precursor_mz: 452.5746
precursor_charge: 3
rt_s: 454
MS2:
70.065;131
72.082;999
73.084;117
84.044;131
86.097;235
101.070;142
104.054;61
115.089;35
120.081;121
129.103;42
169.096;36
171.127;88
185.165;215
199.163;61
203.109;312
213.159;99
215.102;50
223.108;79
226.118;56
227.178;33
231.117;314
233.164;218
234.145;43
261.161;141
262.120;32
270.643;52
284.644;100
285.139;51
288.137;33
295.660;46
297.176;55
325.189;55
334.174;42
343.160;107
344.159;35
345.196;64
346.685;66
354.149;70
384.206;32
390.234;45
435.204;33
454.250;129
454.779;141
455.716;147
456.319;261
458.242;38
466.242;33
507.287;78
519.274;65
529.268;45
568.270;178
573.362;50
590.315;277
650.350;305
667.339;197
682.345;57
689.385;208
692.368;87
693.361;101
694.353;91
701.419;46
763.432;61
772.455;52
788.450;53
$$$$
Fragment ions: 234.15 = y2 +SK, 390.23 = y4 +GV, 519.27 = y5 +E, 590.32 = y6 +A, 295.66 = y6 2+, 689.39 = y7 +V, 345.20 = y7 2+, 788.45 = y8 +V, 507.29 = y10 2+ +PQ, 215.10 = b2 +VD, 343.16 = b4 +GA, 568.27 = b6 +PQ, 667.34 = b7 +V, 129.10 = y1-H2O, 226.12 = internal-GAP, 70.07 = immonium P, 72.08 = immonium V, 84.04 = immonium E-H2O, 101.07 = immonium Q, 73.08 = immonium V isotope
First choice: VDGAPQVVAEGVSK [0.99]
Mods: none; Elemental formula: C58H98N16O21; Calculated mass: 1354.7092 Da; Precursor error: -5.4 ppm; Explained intensity: 41%; Cleavages seen: 8 of 13; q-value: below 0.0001; Source protein: Large ribosomal subunit protein bL12 (rplL, P0A157); Protein's organism: Pseudomonas putida

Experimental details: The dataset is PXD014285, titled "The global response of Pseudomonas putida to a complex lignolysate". Derived from Pseudomonas putida KT2440. Experimental condition: strain: KT2440; material: cell pellet; time: 10 hours. The protein sample was treated with trypsin for digestion. The mass spectrometer was 6550 iFunnel Q-TOF LC/MS.